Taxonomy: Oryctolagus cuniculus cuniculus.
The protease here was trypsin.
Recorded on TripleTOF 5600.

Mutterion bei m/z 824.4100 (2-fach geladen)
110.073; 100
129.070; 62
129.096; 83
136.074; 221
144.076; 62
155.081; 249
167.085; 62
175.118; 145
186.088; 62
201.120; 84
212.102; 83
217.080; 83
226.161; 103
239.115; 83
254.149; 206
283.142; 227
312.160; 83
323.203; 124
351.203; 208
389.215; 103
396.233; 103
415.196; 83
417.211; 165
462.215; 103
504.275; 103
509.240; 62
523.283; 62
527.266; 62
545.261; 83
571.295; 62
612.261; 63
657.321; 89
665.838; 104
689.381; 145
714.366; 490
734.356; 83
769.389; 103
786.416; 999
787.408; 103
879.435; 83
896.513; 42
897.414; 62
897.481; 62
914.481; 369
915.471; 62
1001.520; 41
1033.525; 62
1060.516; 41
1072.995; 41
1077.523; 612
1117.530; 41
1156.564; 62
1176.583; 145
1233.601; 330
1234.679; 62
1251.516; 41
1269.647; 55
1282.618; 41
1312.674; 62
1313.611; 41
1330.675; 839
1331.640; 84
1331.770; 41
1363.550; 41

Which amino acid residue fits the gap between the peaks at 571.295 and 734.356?
The residue mass of tyrosine (Y) is 163.063, which matches the gap of 163.061.

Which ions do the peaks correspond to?
y_1 +R (175.12), y_4 +ITD (504.28), y_7 +PGQ (786.42), y_8 +Q (914.48), y_9 +Y (1077.52), y_10 +V (1176.58), y_11 +G (1233.60), y_12 +P (1330.68), y_12++ (665.84), y_13++ +P (714.37), b_4 (415.20), b_6 +GV (571.30), b_7 +Y (734.36), y_7-NH3 (769.39), y_9-NH3 (1060.52), y_12-H2O (1312.67), y_12-NH3++ (657.32), int. GP (155.08), int. GQ (186.09), int. TD (217.08), int. PGV (254.15), int. QPG (283.14), int. PPGV (351.20), int. PGVY (417.21), Imm-Y (136.07)

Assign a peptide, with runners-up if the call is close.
{"YGPPGVYQPGQITDR": "99%"}

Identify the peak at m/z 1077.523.
m/z 1077.523, ion y_9, the last 9 residues (YQPGQITDR), charge 1+.